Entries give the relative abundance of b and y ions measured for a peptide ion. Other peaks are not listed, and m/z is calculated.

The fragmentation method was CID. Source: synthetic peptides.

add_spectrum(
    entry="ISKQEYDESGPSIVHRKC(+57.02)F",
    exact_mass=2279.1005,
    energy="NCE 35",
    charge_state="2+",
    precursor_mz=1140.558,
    msms=[
    (326.117, 1, "y2"),
    (454.212, 3, "y3"),
    (457.277, 3, "b4"),
    (569.257, 1, "b10²⁺"),
    (572.308, 1, "y9²⁺"),
    (586.320, 7, "b5"),
    (600.819, 2, "y10²⁺"),
    (610.313, 16, "y4"),
    (644.335, 2, "y11²⁺"),
    (661.299, 1, "b12²⁺"),
    (708.856, 1, "y12²⁺"),
    (747.372, 39, "y5"),
    (749.383, 6, "b6"),
    (766.370, 2, "y13²⁺"),
    (767.375, 1, "b14²⁺"),
    (846.440, 52, "y6"),
    (864.410, 36, "b7"),
    (912.423, 6, "y15²⁺"),
    (913.955, 7, "b16²⁺"),
    (959.524, 10, "y7"),
    (976.452, 9, "y16²⁺"),
    (978.003, 30, "b17²⁺"),
    (993.452, 11, "b8"),
    (1040.500, 32, "y17²⁺"),
    (1046.556, 2, "y8"),
    (1058.018, 20, "b18²⁺"),
    (1080.484, 6, "b9"),
    (1084.016, 17, "y18²⁺"),
    (1137.506, 1, "b10"),
    (1143.609, 2, "y9"),
    (1200.631, 31, "y10"),
    (1234.559, 1, "b11"),
    (1287.663, 46, "y11"),
    (1321.591, 2, "b12"),
    (1416.705, 100, "y12"),
    (1434.675, 12, "b13"),
    (1531.732, 22, "y13"),
    (1533.743, 13, "b14"),
    (1670.802, 15, "b15"),
    (1694.796, 18, "y14"),
    (1823.838, 8, "y15"),
    (1826.903, 8, "b16"),
    (1951.897, 1, "y16"),
    (1954.998, 1, "b17")
]
)

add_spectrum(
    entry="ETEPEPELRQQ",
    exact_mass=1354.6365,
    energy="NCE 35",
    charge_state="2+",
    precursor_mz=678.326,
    msms=[
    (231.098, 1, "b2"),
    (275.135, 3, "y2"),
    (360.140, 8, "b3"),
    (385.711, 8, "y6²⁺"),
    (431.236, 25, "y3"),
    (450.233, 1, "y7²⁺"),
    (457.193, 1, "b4"),
    (498.759, 100, "y8²⁺"),
    (541.262, 1, "b9²⁺"),
    (544.320, 14, "y4"),
    (563.280, 11, "y9²⁺"),
    (586.235, 11, "b5"),
    (605.291, 3, "b10²⁺"),
    (613.804, 1, "y10²⁺"),
    (673.363, 1, "y5"),
    (683.288, 1, "b6"),
    (770.416, 97, "y6"),
    (812.331, 2, "b7"),
    (899.458, 3, "y7"),
    (925.415, 5, "b8"),
    (996.511, 52, "y8"),
    (1081.516, 4, "b9"),
    (1125.553, 1, "y9"),
    (1209.575, 4, "b10")
]
)

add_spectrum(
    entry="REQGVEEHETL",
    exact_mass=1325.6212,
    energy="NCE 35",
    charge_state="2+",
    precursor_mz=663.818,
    msms=[
    (233.150, 1, "y2"),
    (286.151, 2, "b2"),
    (350.175, 1, "b6²⁺"),
    (362.192, 1, "y3"),
    (379.172, 1, "y6²⁺"),
    (414.210, 1, "b3"),
    (471.231, 1, "b4"),
    (483.225, 32, "b8²⁺"),
    (499.251, 8, "y4"),
    (547.747, 100, "b9²⁺"),
    (570.299, 8, "b5"),
    (585.767, 2, "y10²⁺"),
    (598.271, 87, "b10²⁺"),
    (628.294, 6, "y5"),
    (699.342, 19, "b6"),
    (757.336, 4, "y6"),
    (828.385, 22, "b7"),
    (856.405, 1, "y7"),
    (913.426, 1, "y8"),
    (965.444, 11, "b8"),
    (1041.485, 1, "y9"),
    (1094.486, 4, "b9")
]
)